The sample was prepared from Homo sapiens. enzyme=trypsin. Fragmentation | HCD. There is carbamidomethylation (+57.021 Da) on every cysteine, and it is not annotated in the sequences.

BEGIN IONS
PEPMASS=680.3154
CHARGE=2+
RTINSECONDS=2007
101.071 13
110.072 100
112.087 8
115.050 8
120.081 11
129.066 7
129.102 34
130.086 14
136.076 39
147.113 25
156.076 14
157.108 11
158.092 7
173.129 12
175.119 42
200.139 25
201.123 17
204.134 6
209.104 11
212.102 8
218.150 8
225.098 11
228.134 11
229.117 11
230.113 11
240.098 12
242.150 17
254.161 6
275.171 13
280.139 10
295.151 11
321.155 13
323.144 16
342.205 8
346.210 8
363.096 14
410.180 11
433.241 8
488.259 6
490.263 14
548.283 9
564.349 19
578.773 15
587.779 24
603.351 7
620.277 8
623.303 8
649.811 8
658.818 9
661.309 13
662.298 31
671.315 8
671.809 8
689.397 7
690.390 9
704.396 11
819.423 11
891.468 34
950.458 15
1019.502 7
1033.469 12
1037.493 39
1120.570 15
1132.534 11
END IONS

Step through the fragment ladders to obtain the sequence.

From precursor m/z 680.3154 and charge 2+, the neutral mass comes to 1358.616 Da.

Series: y; read from: C-terminus; start: water plus a proton (19.018):
y1 147.113: +128.095 = K
y2 218.150: +71.037 = A
y3 275.171: +57.021 = G
y4 346.210: +71.039 = A
y5 433.241: +87.031 = S
y6 490.263: +57.022 = G
y7 603.351: +113.088 = L/I
y8 704.396: +101.045 = T
y9 819.423: +115.027 = D
y10 950.458: +131.035 = M
y11 1037.493: +87.035 = S
Taking the last y ion from MH+ leaves 322.13 = a gap of unknown composition

With a proton (1.007) as the starting point, the b ladder from the N-terminus reads:
b? 115.050: +114.043 = a gap consistent with N, or G + G
b? 323.144: +208.094 = a gap consistent with A + H
b? 410.180: +87.036 = S

What the steps support is {114.043}{208.094}SMDTLGSAGAK; they leave the rest open. Each L may be isoleucine.

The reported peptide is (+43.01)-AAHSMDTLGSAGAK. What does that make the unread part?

Gap 114.043 -> (+43.01)-A (114.043)
Gap 208.094 -> AH (208.096)
Total: 1358.625 Da calculated, 1358.616 Da from the precursor.

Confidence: very likely, 90%
Peak annotations:
* 110.072 = immonium H
* 1037.493 = y11
* 129.102 = y1-H2O
* 147.113 = y1
* 200.139 = y2-H2O
* 587.779 = y12^2
* 201.123 = y2-NH3
* 323.144 = b3
* 950.458 = y10
* 578.773 = y12-H2O^2
* 130.086 = y1-NH3
* 490.263 = y6
* 275.171 = y3
* 101.071 = internal AG-CO
* 819.423 = y9
* 295.151 = a3
* 209.104 = internal AH
* 704.396 = y8
* 225.098 = internal HS
* 410.180 = b4
* 433.241 = y5
* 346.210 = y4
* 623.303 = y13^2
* 218.150 = y2
* 115.050 = b1
* 671.809 = p-NH3^2
* 671.315 = p-H2O^2
* 129.066 = internal AG
* 158.092 = a2
* 603.351 = y7